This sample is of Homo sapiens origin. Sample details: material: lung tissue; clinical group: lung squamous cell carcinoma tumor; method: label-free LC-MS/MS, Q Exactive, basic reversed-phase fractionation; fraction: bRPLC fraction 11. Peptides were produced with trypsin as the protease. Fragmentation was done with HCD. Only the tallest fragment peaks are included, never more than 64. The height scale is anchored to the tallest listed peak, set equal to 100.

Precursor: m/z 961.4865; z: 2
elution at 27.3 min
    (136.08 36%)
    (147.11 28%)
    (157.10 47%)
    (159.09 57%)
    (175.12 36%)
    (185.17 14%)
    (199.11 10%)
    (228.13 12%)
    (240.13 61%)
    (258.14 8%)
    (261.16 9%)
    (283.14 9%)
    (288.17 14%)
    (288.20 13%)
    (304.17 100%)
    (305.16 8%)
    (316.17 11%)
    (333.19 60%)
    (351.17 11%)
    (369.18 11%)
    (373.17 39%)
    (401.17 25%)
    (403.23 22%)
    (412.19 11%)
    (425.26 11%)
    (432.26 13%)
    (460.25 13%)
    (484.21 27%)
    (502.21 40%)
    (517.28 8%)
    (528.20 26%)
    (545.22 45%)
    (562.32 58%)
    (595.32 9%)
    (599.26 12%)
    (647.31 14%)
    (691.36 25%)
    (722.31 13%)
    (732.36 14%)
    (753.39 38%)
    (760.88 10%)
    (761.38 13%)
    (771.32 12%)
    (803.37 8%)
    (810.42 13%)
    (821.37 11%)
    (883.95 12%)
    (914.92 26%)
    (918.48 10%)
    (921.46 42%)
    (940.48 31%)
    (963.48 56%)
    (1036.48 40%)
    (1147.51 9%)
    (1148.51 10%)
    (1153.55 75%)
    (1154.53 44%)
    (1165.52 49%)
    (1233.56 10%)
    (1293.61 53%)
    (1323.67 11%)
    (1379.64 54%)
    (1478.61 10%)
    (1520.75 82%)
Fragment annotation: 175.12: y_1 +R, 288.20: y_2 +L, 425.26: y_3 +H, 562.32: y_4 +H, 691.36: y_5 +E, 921.46: y_7 +TE, 1036.48: y_8 +D, 1165.52: y_9 +E, 1293.61: y_10 +K, 647.31: y_10^2, 732.36: y_12^2 +GI, 1520.75: y_13 +G, 760.88: y_13^2, 810.42: y_14^2 +V, 883.95: y_15^2 +F, 803.37: y_6-NH3, 1147.51: y_9-H2O, 1148.51: y_9-NH3, 228.13: GGI internal, 304.17: FVG internal, 373.17: KED internal, 761.38: y_13^2 iso1
Candidate peptides:
- (ac)-IFVGGIKEDTEEHHLR	tentative
- (ac)-LFVGGIKEDTEEHHLR	tentative
I/L variants: identical fragment masses.
Observed mass: 1920.958 Da